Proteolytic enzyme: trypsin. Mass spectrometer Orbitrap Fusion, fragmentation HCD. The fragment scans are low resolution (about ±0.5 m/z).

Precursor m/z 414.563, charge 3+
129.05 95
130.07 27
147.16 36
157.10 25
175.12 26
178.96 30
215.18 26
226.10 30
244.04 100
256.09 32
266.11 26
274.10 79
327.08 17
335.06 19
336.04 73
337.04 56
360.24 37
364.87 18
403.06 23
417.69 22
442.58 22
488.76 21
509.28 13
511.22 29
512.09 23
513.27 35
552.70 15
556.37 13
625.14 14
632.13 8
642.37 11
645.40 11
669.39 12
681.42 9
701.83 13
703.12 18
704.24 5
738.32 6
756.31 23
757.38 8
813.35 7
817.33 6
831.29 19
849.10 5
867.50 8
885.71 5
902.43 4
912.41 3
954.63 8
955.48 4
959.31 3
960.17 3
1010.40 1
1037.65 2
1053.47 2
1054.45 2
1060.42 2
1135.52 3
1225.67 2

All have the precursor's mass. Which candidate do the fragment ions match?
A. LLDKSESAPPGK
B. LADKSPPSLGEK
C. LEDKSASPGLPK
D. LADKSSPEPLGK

C = LEDKSASPGLPK.

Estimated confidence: very high
Ions assigned:
244.04: y2
129.05: y1-18
147.16: y1
256.09: y5^2+
226.10: y2-18
178.96: y3^2+
511.22: y5
215.18: a2
756.31: y8
442.58: y9^2+
335.06: y7^2+
669.39: y7
757.38: y8 13C
738.32: y8-18